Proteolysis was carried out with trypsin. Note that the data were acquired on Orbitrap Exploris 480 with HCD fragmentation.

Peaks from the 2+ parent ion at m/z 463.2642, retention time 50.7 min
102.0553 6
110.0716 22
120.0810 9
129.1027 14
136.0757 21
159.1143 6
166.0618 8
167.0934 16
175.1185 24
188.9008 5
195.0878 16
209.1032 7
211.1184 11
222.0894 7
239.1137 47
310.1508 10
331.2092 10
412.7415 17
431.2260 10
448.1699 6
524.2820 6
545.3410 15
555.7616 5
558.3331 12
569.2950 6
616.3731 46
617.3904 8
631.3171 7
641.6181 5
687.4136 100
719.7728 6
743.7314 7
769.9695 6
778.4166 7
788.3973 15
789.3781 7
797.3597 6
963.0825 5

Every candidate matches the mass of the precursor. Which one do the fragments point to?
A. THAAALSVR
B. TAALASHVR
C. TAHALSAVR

Option: A; peptide: THAAALSVR. b and y ions with a match: 7 for A, 2 for B and 5 for C.

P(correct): 99%
Peak identities:
m/z 687.4136: y7
m/z 239.1137: b2
m/z 616.3731: y6
m/z 175.1185: y1
m/z 110.0716: imm H
m/z 412.7415: y8^2
m/z 545.3410: y5
m/z 211.1184: a2
m/z 310.1508: b3
m/z 209.1032: internal-HA